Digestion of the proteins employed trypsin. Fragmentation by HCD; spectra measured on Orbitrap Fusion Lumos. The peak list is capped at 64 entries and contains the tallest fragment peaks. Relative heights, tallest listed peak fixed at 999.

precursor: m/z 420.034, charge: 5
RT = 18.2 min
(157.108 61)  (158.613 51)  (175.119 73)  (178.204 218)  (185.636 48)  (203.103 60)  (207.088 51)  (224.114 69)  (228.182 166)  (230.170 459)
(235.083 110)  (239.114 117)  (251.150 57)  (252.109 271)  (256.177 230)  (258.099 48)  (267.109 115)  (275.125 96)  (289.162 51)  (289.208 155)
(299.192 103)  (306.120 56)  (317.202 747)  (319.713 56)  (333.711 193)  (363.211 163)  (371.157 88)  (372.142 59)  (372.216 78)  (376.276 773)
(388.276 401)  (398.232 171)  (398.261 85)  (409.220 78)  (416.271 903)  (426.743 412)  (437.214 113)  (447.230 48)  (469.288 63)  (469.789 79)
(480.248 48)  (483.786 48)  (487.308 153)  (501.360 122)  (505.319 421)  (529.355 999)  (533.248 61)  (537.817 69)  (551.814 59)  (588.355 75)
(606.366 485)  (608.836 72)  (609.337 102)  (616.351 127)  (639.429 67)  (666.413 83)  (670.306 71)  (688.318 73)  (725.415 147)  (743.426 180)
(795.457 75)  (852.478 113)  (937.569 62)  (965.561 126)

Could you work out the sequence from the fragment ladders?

Given a precursor m/z of 420.034 and a charge of 5+, the neutral mass equals 2095.134 Da.

The y ladder begins at 19.018 (water plus a proton) and is read from the C-terminus:
y1 376.276: +357.258 = K(+229.16)
y2 505.319: +129.043 = E
y3 606.366: +101.047 = T
y4 743.426: +137.060 = H
From the last y ion to the intact peptide (MH+): 1352.71 = a gap that this step does not resolve

b-ion ladder, read starting at the N-terminus, from a single proton (1.007):
b1 317.202: +316.195 = S with the terminal +229.16
b2 416.271: +99.069 = V
b3 529.355: +113.084 = L/I
b4 666.413: +137.058 = H
b5 795.457: +129.044 = E
b6 852.478: +57.021 = G
b7 965.561: +113.083 = L/I

Given the precursor mass, the b ion at 965.561 and the y ion at 743.426 break bonds that are 388.16 apart: a gap that this step does not resolve

Result: (tmt)-SVLHEGL<gap 388.16>HTEK(tmt), incomplete where a mass is shown. L is written for L/I.

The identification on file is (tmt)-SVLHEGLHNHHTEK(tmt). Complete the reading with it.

HNH weighs 388.161, for the gap of 388.16.
Total: 2095.133 Da calculated, 2095.134 Da from the precursor.

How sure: secure, 99%
Annotated peaks:
376.276	y1
505.319	y2
606.366	y3
743.426	y4
372.216	y4 2+
317.202	b1
416.271	b2
529.355	b3
666.413	b4
333.711	b4 2+
795.457	b5
398.232	b5 2+
852.478	b6
426.743	b6 2+
965.561	b7
551.814	b8 2+
608.836	b9 2+
487.308	y2-H2O
588.355	y3-H2O
725.415	y4-H2O
363.211	y4-H2O 2+
398.261	b2-H2O
289.208	a1
388.276	a2
501.360	a3
937.569	a7
224.114	int. HN-CO
239.114	int. HT
251.150	int. LH
252.109	int. HN
267.109	int. HE
275.125	int. HH
437.214	int. LHEG
230.170	tag ion
609.337	b9 2+ iso1